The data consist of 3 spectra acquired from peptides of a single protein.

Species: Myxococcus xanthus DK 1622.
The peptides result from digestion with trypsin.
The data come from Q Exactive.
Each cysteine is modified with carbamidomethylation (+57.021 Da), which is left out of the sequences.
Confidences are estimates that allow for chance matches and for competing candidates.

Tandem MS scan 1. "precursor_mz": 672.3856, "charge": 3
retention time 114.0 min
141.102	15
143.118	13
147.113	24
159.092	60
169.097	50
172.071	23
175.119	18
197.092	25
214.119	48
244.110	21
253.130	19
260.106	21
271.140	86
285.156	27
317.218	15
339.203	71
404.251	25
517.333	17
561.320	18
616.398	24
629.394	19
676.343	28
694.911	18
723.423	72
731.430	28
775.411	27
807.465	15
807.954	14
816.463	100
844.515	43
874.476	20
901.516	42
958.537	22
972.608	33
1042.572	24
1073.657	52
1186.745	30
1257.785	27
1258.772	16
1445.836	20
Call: VNGLWGMALTKLDVLSGLK - secure, 99%
Peak identities:
  147.11 y1
  159.09 immonium W
  172.07 int. NG
  197.09 b2-17
  214.12 b2
  244.11 int. WG
  253.13 b3-18
  260.11 int. GMA
  271.14 b3
  285.16 int. NGL
  317.22 y3
  404.25 y4
  517.33 y5
  616.40 y6
  629.39 y12^2
  694.91 y13^2
  723.42 y14^2
  731.43 y7
  807.47 y15-18^2
  807.95 y15-17^2
  816.46 y15^2
  844.52 y8
  901.52 y17^2
  958.54 y18^2
  972.61 y9
  1073.66 y10
  1186.75 y11
  1257.79 y12
  1445.84 y14
Probable second peptide in the scan: VLLQDFTGVPAVVDLAAMR/3 at m/z 672.37, with y1 175.12, y5 561.32, y6 676.34, y7 775.41, y8 874.48, y10 1042.57

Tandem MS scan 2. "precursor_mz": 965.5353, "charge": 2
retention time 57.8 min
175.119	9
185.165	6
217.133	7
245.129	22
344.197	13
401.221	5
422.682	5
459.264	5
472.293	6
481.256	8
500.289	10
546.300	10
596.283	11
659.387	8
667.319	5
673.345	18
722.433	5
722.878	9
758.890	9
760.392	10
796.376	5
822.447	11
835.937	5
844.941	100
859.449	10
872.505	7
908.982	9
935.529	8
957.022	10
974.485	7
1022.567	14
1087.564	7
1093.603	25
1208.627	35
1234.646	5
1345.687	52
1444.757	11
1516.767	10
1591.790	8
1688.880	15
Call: LKPFVHDASLYLSGQVR - secure, 99%
Peak identities:
  175.12 y1
  217.13 int. PF-28
  245.13 int. PF
  344.20 int. PFV
  459.26 y4
  472.29 int. KPFV
  481.26 int. PFVH
  546.30 y5
  596.28 int. PFVHD
  659.39 y6
  667.32 int. PFVHDA
  673.35 y12^2
  722.43 b6
  722.88 y13^2
  822.45 y7
  835.94 y15-18^2
  844.94 y15^2
  908.98 y16^2
  935.53 y8
  957.02 p-17^2
  1022.57 y9
  1093.60 y10
  1208.63 y11
  1345.69 y12
  1444.76 y13
  1688.88 y15

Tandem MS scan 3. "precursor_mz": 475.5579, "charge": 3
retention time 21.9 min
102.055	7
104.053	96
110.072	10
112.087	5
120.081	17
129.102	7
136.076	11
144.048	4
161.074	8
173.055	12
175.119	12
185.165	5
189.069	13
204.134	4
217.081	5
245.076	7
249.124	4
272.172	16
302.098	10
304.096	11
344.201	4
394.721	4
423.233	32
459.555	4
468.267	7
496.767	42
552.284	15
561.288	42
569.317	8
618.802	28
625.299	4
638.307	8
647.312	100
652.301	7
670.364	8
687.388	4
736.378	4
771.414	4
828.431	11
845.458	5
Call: MGDEFGTTTGRPR - secure, 99%
Peak identities:
  102.06 immonium E
  104.05 immonium M
  112.09 immonium R-17
  120.08 immonium F
  161.07 a2
  173.06 int. GD
  175.12 y1
  189.07 b2
  217.08 int. DE-28
  245.08 int. DE
  272.17 y2
  302.10 int. GDE
  304.10 b3
  344.20 y6^2
  394.72 y7^2
  423.23 y8^2
  468.27 y4-17
  496.77 y9^2
  552.28 y10-18^2
  561.29 y10^2
  569.32 y5-17
  618.80 y11^2
  638.31 y12-18^2
  647.31 y12^2
  670.36 y6-17
  687.39 y6
  771.41 y7-17
  828.43 y8-17
  845.46 y8

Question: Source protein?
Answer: Adenylosuccinate synthetase (purA, Q1D936).

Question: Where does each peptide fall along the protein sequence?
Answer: LKPFVHDASLYLSGQVR (203-219), MGDEFGTTTGRPR (299-311), VNGLWGMALTKLDVLSGLK (327-345).

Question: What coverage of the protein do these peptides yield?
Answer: Coverage by residue: 49 of 436 (11%).